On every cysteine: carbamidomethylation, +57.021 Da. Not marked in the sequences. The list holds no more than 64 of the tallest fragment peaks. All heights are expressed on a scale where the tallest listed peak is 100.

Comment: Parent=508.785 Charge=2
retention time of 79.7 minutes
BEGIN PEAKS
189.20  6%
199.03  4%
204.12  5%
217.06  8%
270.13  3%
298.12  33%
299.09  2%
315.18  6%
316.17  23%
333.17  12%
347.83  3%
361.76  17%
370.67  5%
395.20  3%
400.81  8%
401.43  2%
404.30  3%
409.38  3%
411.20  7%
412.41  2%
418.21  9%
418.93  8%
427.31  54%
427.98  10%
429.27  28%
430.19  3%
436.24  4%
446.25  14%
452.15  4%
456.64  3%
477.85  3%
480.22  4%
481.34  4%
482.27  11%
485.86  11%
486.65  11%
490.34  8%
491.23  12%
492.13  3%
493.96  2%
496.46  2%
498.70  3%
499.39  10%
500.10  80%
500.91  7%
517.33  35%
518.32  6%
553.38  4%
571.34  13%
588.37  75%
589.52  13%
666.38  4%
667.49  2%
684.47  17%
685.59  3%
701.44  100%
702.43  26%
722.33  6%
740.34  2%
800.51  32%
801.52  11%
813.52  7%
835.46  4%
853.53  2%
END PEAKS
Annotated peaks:
m/z 204.12: y2
m/z 333.17: y3
m/z 446.25: y4
m/z 517.33: y5
m/z 588.37: y6
m/z 701.44: y7
m/z 800.51: y8
m/z 400.81: y8^2
m/z 217.06: b2
m/z 316.17: b3
m/z 429.27: b4
m/z 571.34: b6
m/z 684.47: b7
m/z 813.52: b8
m/z 315.18: y3-H2O
m/z 199.03: b2-H2O
m/z 298.12: b3-H2O
m/z 411.20: b4-H2O
m/z 482.27: b5-H2O
m/z 553.38: b6-H2O
m/z 666.38: b7-H2O
m/z 189.20: a2
m/z 500.10: prec-H2O^2
m/z 430.19: b4 iso1
m/z 518.32: y5 iso1
m/z 589.52: y6 iso1
m/z 667.49: b7-H2O iso1
m/z 685.59: b7 iso1
m/z 702.43: y7 iso1
m/z 801.52: y8 iso1
Proposed sequence: DTVIAALEGK
Match confidence: very high
Mods: none
Calculated monoisotopic mass: 1015.5550 Da
Neutral mass: 1015.555 Da
Stretches of unproven order: D1-T2, G9-K10

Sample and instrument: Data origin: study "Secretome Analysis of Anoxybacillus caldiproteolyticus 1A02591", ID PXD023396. This one is from Thermaerobacillus caldiproteolyticus. Secreted proteases of a thermophilic deep-sea hydrothermal vent bacterium were surveyed to understand its role in organic nitrogen degradation. The strain was grown in casein medium and the culture supernatant proteome was analysed in a single run. The sample: strain: 1A02591; material: culture supernatant (secretome); medium: casein medium (0.3% casein, 0.2% yeast extract, artificial seawater, pH 7.5); time: 12 h growth at 55°C; extract: TCA/acetone precipitated proteins, trypsin digest; genome: JAEILW000000000. Cleavage enzyme: trypsin. Setup: LTQ Orbitrap Elite, CID. The fragment scans are low resolution (about ±0.5 m/z).